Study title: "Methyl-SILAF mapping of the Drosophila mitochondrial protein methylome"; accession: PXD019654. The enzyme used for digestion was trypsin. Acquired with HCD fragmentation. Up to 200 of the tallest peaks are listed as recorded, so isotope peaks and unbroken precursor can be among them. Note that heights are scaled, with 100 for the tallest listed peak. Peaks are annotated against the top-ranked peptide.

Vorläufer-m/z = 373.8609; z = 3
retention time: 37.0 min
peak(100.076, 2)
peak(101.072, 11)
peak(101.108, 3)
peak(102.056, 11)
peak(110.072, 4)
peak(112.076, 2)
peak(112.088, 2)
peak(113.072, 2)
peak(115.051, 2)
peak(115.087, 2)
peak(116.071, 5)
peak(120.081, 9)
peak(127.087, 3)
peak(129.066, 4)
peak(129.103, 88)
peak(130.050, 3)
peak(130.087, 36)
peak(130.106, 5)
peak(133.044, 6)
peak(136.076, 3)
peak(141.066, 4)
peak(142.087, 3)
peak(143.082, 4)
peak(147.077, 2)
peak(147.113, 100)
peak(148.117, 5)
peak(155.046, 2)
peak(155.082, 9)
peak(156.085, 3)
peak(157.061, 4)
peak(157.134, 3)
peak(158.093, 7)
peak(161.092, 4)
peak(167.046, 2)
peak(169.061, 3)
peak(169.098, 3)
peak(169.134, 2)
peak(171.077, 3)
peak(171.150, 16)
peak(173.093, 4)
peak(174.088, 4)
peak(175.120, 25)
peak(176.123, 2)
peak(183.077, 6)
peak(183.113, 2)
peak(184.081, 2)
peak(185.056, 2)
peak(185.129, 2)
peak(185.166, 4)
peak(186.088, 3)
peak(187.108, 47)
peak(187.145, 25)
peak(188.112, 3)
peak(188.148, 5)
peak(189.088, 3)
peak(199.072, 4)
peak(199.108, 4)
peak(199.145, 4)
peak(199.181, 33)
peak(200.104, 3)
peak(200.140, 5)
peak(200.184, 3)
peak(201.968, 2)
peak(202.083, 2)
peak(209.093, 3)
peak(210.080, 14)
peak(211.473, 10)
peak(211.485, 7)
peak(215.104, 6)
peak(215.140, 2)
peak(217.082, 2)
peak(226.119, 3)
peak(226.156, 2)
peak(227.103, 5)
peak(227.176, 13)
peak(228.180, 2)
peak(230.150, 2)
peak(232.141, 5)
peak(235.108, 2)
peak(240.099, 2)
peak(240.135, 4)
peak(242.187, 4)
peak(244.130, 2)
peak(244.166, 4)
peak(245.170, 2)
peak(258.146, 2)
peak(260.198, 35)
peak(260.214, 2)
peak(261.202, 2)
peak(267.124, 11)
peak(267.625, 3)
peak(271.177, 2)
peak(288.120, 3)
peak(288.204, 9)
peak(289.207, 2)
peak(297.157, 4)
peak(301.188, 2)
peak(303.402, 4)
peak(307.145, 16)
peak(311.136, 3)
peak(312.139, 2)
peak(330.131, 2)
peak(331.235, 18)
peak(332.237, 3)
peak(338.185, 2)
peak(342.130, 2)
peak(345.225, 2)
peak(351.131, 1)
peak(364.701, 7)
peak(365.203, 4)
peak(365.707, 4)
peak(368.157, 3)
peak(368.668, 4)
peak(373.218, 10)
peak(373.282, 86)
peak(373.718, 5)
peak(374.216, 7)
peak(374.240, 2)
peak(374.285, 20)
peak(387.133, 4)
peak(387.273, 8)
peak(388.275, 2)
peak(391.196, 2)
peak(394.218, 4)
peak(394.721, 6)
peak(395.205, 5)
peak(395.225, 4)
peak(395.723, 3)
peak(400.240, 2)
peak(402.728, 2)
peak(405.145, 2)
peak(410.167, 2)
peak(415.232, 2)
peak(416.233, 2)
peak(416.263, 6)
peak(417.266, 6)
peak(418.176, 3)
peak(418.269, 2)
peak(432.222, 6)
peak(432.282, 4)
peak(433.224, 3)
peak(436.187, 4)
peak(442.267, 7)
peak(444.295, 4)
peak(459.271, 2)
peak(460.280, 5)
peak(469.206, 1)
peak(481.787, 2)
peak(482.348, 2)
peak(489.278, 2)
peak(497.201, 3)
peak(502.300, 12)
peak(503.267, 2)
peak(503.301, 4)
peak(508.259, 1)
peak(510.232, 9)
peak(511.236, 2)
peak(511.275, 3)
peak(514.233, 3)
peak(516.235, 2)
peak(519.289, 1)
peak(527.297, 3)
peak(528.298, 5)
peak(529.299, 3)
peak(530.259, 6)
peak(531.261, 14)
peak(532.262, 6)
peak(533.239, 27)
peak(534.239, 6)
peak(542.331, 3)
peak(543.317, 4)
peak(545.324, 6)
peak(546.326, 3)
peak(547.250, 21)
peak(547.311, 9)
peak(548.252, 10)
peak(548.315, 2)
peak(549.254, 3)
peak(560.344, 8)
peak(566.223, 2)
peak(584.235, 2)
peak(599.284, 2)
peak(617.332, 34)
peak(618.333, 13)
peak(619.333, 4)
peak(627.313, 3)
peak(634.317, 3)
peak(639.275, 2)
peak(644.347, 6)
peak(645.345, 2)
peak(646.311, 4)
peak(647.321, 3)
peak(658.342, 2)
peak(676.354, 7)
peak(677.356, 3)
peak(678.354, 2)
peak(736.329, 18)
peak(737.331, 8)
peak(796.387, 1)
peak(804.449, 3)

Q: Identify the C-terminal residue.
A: It is lysine (K).

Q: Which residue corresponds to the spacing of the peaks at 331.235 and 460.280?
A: gap=129.045; residue=glutamate (E); residue mass=129.043

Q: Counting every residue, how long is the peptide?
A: Residues: 10.

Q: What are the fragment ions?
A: 147.11 is y1 | 129.10 is y1-H2O | 130.09 is y1-NH3 | 260.20 is y2 | 331.24 is y3 | 102.06 is Imm-E | 547.31 is y5 | 676.35 is y6 | 442.27 is y4-H2O | 460.28 is y4 | 130.11 is y1-H2O isotope | 148.12 is y1 isotope | 394.22 is y7-NH3++ | 174.09 is a2 | 242.19 is y2-H2O | 101.11 is Imm-K | 677.36 is y6 isotope | 288.12 is internal-SEA | 804.45 is y7 | 332.24 is y3 isotope | 658.34 is y6-H2O | 202.08 is b2 | 261.20 is y2 isotope | 402.73 is y7++ | 503.27 is y9++ | 548.32 is y5 isotope | 185.06 is b2-NH3 | 678.35 is y6 2nd isotope

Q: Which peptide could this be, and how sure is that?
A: NSNKESEALK 99%